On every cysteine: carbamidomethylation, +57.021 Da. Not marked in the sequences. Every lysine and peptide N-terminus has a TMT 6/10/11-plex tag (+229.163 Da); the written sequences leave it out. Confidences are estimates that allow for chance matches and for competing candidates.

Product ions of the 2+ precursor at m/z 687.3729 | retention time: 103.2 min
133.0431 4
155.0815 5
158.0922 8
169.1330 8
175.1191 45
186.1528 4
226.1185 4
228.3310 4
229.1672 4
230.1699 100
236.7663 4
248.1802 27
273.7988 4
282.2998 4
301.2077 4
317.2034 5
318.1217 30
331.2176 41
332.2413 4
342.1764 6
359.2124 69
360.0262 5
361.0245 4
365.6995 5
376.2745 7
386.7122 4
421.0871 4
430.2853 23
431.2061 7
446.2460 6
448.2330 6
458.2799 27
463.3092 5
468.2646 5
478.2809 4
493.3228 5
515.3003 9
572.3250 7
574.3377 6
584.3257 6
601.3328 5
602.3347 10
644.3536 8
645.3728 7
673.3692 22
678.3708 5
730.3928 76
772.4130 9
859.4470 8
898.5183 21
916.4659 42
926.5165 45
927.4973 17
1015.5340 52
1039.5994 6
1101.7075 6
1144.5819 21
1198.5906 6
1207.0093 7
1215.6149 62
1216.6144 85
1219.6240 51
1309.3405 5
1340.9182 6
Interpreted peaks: y1 +R = 175.1191, y3 +IC = 448.2330, y5 +PV = 644.3536, y7 +AG = 772.4130, y7++ = 386.7122, y8 +S = 859.4470, y9 +G = 916.4659, y10 +V = 1015.5340, b1 +E = 359.2124, b2 +V = 458.2799, b3 +G = 515.3003, b4 +S = 602.3347, b5 +A = 673.3692, b6 +G = 730.3928, b8 +PV = 926.5165, b9 +I = 1039.5994, y1-NH3 = 158.0922, y2-NH3 = 318.1217, y3-NH3 = 431.2061, b4-H2O = 584.3257, a1 = 331.2176, a2 = 430.2853, a4 = 574.3377, a5 = 645.3728, a8 = 898.5183, prec-H2O++ = 678.3708, GP internal = 155.0815, AGP internal = 226.1185, immonium C(cam) = 133.0431, cleaved tag = 230.1699
Best hit: EVGSAGPVICR (confident, 99%)
Modified residues: only the fixed ones
Chemical formula: C55[13C]4H101N16[15N]O18S
Calculated mass: 1372.7336 Da
Cleavages seen: 9 of 10
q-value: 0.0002
Protein match: Proton myo-inositol cotransporter (SLC2A13, Q96QE2)
Position in protein: 305-315
Species: Homo sapiens
Observed mass: 1372.731 Da

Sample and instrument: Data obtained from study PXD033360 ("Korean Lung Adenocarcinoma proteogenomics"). The sample comes from Homo sapiens. Recorded for this sample: material: lung tissue; clinical group: never-smoker lung adenocarcinoma without EGFR or ALK alteration; extract: tryptic peptides, high-pH reversed-phase fraction, global proteome; fraction: 4. Enzymatic digestion was performed using trypsin. Tandem mass spectra were obtained on Q Exactive by means of HCD fragmentation.